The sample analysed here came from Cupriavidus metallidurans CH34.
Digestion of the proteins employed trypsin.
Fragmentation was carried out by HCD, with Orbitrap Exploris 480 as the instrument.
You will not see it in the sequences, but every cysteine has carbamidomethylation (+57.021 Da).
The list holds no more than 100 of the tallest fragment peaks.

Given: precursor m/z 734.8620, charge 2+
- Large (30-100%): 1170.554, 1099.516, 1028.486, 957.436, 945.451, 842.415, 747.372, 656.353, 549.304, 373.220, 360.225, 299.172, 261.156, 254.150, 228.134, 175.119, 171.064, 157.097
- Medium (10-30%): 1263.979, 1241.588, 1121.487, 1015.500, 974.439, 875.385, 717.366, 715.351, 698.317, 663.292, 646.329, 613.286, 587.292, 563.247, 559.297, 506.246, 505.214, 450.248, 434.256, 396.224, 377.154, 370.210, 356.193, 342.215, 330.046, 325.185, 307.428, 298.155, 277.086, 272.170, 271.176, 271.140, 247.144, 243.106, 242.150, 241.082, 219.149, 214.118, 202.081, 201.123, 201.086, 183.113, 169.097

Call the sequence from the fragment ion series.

Neutral mass 1467.709 Da (precursor m/z 734.8620, 2+).

y series read C-terminus first; origin at water plus a proton (19.018):
y1 175.119: +156.101 = R
y3 373.220: +198.101 = possibly P + T
y4 559.297: +186.077 = W
y5 656.353: +97.056 = P
y? 842.415: +186.062 = possibly W, or A + D, or E + G
y? 957.436: +115.021 = D
y? 1028.486: +71.050 = A
y? 1099.516: +71.030 = A
y? 1170.554: +71.038 = A
y? 1241.588: +71.034 = A
From the last y ion to the intact peptide (MH+): 227.13 = possibly A + R, or L/I + N, or Q + V

b series, read from the N-terminus, beginning at a proton (1.007):
b? 157.097: +156.090 = possibly R, or G + V
b? 228.134: +71.037 = A
b? 299.172: +71.038 = A
b? 370.210: +71.038 = A

These steps get as far as [156.090 Da]AAAAAD[186.062 Da]PW[198.101 Da]R, leaving the gaps open.

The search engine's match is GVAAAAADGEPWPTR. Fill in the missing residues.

GV weighs 156.090, for the gap of 156.090.
GE weighs 186.064, for the gap of 186.062.
PT weighs 198.100, for the gap of 198.101.
Total: 1467.711 Da calculated, 1467.709 Da from the precursor.

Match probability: 99%
Assigned peaks:
mz,ion
175.119,y1
373.220,y3
559.297,y4
656.353,y5
842.415,y7
957.436,y8
1028.486,y9
1099.516,y10
1170.554,y11
1241.588,y12
157.097,b2
228.134,b3
299.172,b4
370.210,b5
356.193,y3-NH3
271.176,a4
342.215,a5
214.118,int. AAA
242.150,int. VAA